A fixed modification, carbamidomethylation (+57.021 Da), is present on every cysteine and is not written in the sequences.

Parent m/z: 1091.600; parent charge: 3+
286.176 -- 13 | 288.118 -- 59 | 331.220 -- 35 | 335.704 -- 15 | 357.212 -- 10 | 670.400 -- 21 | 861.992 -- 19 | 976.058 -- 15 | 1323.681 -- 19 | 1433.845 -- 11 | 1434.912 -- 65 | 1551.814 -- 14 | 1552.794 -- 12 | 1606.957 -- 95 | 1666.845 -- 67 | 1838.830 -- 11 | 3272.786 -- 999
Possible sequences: {"ISIPEAERQALDIDDGDLVQVIVIPIERR": "60%"}
Fragment annotation:
* 331.22 = y(2)
* 670.40 = y(5)
* 335.70 = y(5)^2
* 1434.91 = y(12)
* 1606.96 = y(14)
* 1323.68 = b(12)
* 1551.81 = b(14)
* 1666.85 = b(15)
* 3272.79 = prec

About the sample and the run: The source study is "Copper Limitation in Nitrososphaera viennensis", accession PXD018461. The sample derives from Nitrososphaera viennensis EN76. Sample details: strain: EN76; material: cells; treatment: copper limitation (TETA chelator); time: 13 days; extract: TRIzol protein extract. Digestion protease: trypsin. Run on Q Exactive Plus. Fragment m/z values are singly charged equivalents where a charge could be assigned, and as recorded otherwise.